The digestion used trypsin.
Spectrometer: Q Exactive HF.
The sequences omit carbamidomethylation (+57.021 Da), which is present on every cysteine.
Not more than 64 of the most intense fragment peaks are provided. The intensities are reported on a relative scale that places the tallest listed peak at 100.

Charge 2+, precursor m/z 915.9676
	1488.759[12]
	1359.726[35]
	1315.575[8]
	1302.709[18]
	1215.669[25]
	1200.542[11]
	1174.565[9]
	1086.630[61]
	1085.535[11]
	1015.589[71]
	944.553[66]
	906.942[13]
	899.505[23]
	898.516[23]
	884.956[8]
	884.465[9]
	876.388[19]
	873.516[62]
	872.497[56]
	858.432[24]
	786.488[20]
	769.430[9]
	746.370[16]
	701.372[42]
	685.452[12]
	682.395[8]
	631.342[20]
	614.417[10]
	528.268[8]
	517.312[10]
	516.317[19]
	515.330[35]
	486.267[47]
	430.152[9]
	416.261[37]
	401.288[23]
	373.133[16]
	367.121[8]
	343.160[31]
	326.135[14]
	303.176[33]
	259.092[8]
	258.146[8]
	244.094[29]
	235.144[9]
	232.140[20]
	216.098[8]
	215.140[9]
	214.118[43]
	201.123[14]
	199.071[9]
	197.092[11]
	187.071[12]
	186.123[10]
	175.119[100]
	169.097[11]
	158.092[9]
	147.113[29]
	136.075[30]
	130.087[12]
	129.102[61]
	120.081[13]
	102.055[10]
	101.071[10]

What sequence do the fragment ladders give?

Precursor neutral mass is 1829.921 Da (m/z 915.9676, charge state 2+).

y series (read from the C-terminus; start 19.018, water plus a proton):
y1 175.119: +156.101 = R
y2 232.140: +57.021 = G
y3 303.176: +71.036 = A
y4 416.261: +113.085 = L/I
y5 515.330: +99.069 = V
y ion 786.488: +271.158 = a gap that this step does not resolve
y ion 873.516: +87.028 = S
y ion 944.553: +71.037 = A
y ion 1015.589: +71.036 = A
y ion 1086.630: +71.041 = A
y ion 1215.669: +129.039 = E
y ion 1302.709: +87.040 = S
y ion 1359.726: +57.017 = G
y ion 1488.759: +129.033 = E
Remainder from the last y ion to MH+: 342.17 = a gap consistent with R + W

b ions, from the N-terminus, starting at a proton (1.007):
b2 214.118: +213.111 = a gap consistent with G + R, or N + V
b3 343.160: +129.042 = E

Partial sequence: [213.111]EEGSEAAAS[271.158]VLAGR. L = Leu or Ile.

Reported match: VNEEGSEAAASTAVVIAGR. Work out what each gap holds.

213.111 Da is VN, whose residues add up to 213.111.
271.158 Da is TAV, whose residues add up to 271.153.
Whole peptide: calculated 1829.912 Da, measured 1829.921.

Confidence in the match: 99%
Peaks accounted for:
y1: 175.119
y11: 1015.589
y10: 944.553
y9: 873.516
y12: 1086.630
b2: 214.118
y4: 416.261
y15: 1359.726
y5: 515.330
y3: 303.176
b3: 343.160
internal-NE: 244.094
y13: 1215.669
y8: 786.488
y2: 232.140
y14: 1302.709
internal-NEE: 373.133
b3-NH3: 326.135
y16: 1488.759
internal-EG: 187.071
b2-NH3: 197.092
imm. E: 102.055
a2: 186.123
y1-NH3: 158.092
internal-EE: 259.092
internal-NE-CO: 216.098